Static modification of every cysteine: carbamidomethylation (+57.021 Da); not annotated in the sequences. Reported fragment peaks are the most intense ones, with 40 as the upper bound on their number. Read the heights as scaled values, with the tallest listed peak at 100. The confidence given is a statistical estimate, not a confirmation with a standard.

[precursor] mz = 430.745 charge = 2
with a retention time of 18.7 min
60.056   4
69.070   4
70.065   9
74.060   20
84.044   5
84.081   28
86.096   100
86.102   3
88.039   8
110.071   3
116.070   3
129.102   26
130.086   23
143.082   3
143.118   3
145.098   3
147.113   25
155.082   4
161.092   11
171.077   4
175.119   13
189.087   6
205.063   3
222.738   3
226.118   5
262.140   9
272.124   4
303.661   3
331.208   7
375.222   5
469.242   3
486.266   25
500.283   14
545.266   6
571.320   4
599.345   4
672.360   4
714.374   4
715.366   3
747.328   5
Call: RLTDLDK
Assignment confidence: 60%
Peak annotations: 74.060 T immonium, 84.081 K-NH3 immonium, 86.096 L/I immonium, 88.039 D immonium, 129.102 y(1)-H2O, 130.086 y(1)-NH3, 147.113 y(1), 262.140 y(2), 375.222 y(3), 469.242 b(4)-NH3, 486.266 b(4), 599.345 b(5), 714.374 b(6)

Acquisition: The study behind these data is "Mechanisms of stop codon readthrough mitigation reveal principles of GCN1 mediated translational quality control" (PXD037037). Species listed for the study: Caenorhabditis elegans and Homo sapiens. Digestion enzyme: trypsin. Tandem mass spectra were obtained on Q Exactive HF by means of HCD fragmentation.